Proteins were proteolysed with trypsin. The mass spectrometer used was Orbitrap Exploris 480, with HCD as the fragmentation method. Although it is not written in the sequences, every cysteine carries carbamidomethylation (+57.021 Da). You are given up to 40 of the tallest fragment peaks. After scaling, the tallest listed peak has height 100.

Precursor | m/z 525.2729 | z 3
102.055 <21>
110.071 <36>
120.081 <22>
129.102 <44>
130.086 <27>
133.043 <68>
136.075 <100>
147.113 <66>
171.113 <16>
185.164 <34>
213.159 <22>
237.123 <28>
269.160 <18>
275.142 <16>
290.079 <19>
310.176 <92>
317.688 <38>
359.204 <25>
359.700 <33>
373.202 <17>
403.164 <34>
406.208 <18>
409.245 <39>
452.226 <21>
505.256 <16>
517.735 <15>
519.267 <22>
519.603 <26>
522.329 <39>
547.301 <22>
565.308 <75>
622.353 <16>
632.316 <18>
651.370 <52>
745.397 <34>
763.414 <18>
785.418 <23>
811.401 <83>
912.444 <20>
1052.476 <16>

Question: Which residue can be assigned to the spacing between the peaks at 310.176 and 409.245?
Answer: The peaks are 99.069 apart, matching valine (V) with residue mass 99.068.

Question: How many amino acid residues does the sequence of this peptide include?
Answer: The peptide is 14 residues long.

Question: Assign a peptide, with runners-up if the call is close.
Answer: {"LGIHGSPTCELVYK": 0.99}

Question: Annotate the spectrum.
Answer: immonium Y at 136.075 | y2 at 310.176 | y6 at 811.401 | b6 at 565.308 | immonium C(cam) at 133.043 | y1 at 147.113 | y5 at 651.370 | y1-H2O at 129.102 | y3 at 409.245 | y4 at 522.329 | immonium H at 110.071 | internal-LV-CO at 185.164 | b8-H2O at 745.397 | internal-CEL at 403.164 | y1-NH3 at 130.086 | prec-NH3(3+) at 519.603 | b6-H2O at 547.301 | internal-LV at 213.159 | prec-H2O(3+) at 519.267 | immonium E at 102.055 | y7 at 912.444 | internal-CE at 290.079 | y6(2+) at 406.208 | b8 at 763.414 | b8-H2O(2+) at 373.202 | b10 at 1052.476 | y8(2+) at 505.256 | b2 at 171.113 | b10-H2O(2+) at 517.735

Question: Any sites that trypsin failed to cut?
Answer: It has none.